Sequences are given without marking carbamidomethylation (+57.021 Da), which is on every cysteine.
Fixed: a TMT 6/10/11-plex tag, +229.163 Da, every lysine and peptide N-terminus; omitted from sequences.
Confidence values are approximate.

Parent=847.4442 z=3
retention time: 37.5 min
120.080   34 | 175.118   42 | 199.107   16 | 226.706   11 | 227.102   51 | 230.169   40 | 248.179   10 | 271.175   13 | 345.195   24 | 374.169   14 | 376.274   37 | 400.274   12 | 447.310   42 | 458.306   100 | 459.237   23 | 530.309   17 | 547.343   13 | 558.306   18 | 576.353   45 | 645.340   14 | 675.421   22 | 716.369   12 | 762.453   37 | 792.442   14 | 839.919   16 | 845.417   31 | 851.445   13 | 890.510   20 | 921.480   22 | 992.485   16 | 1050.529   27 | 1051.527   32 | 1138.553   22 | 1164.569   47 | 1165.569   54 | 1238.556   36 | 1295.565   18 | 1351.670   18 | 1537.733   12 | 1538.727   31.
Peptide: GIFSGTEENPEFIQSVEAK
Probability: 99%
Modifications: only the fixed ones | Chemical formula: C108[13C]8H180N24[15N]2O37 | Calculated monoisotopic mass: 2539.3212 Da | Explained intensity: 49% | Source protein: Rhodanese-like domain-containing protein 14, chloroplastic (At4g27700, Q94A65) | Location: 137-155 | Measured neutral mass: 2539.311 Da | Specificity: one end was not made by the enzyme
Annotation:
376.274: y1
447.310: y2
576.353: y3
675.421: y4
762.453: y5
890.510: y6
400.274: b2
547.343: b3
792.442: b6
921.480: b7
1050.529: b8
1164.569: b9
1537.733: b12
374.169: internal PEF
120.080: immonium F
230.169: whole tag
1051.527: b8 13C
1165.569: b9 13C

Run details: Sample origin: Arabidopsis thaliana. Sample details: material: whole seedlings. The protein sample was treated with trypsin for digestion. Mass spectrometer: Q Exactive. Fragmentation method: HCD.